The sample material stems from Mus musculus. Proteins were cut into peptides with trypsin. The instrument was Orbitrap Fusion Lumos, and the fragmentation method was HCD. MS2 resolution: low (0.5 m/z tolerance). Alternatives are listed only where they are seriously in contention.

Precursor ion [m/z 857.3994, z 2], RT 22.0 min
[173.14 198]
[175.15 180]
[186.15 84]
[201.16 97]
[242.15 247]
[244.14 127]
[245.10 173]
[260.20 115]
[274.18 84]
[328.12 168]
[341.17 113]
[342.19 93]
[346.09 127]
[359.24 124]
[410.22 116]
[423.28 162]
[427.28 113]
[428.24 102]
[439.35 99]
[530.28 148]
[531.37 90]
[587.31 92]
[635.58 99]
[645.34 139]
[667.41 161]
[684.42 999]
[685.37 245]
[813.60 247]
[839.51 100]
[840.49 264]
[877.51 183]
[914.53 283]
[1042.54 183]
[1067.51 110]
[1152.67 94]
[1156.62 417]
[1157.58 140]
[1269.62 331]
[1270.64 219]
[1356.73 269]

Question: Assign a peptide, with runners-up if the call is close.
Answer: DETVSDCSPHIANIGR (99%)

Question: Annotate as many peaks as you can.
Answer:
y1	175.15
b2	245.10
b3-H2O	328.12
b3	346.09
b4-H2O	427.28
y8++	439.35
y5	530.28
y12++	635.58
y8	877.51
y10	1067.51
y12	1269.62
y12 M+1	1270.64

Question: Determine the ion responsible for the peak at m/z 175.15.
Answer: m/z 175.15 is assigned as y1, that is, the last residue (R), charge 1+.

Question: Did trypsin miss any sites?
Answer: None present.

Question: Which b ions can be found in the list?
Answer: b2 and b3.